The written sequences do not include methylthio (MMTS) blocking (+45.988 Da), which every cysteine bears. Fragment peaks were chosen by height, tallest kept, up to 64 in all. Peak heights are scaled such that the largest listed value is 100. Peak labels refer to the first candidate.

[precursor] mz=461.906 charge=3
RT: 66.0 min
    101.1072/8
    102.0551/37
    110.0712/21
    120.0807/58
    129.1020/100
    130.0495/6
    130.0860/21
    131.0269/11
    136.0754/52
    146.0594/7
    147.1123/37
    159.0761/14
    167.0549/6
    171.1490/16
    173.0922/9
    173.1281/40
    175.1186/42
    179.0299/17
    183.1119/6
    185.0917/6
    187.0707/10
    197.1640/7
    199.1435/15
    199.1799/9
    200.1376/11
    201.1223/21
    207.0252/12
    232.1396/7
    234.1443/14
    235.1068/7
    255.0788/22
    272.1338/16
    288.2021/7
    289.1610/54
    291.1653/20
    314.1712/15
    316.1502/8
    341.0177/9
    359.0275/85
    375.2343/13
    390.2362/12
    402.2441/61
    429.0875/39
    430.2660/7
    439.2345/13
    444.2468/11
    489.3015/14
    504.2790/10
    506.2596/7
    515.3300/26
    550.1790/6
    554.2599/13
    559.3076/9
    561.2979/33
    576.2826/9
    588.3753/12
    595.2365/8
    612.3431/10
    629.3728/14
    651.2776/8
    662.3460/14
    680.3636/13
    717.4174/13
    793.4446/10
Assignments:
* 175.1186 = y1+ +R
* 289.1610 = y2+ +N
* 402.2441 = y3+ +I
* 515.3300 = y4+ +L
* 629.3728 = y5+ +N
* 439.2345 = b3+ +KFY
* 554.2599 = b4+ +D
* 272.1338 = y2-NH3+
* 612.3431 = y5-NH3+
* 651.2776 = b5-NH3+
* 101.1072 = a1+
* 120.0807 = imm. F
* 136.0754 = imm. Y
Top candidate: KFYDNSNLINR
P(correct): 99%
Could also be: none
Modifications: none; Cleavages seen: 7 of 10; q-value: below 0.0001; Residues the ladder does not order: K1-Y3, N5-S6
Likely also present: GCEVVVSGK (2+, m/z 462.22): y1+ 147.1123, b2+ 207.0252, y3+ 291.1653, y4+ 390.2362, y5+ 489.3015, y7+ 717.4174

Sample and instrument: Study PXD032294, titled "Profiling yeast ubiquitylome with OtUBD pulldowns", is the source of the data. Organism(s): Saccharomyces cerevisiae. The protease used was trypsin. Acquisition was done on Q Exactive.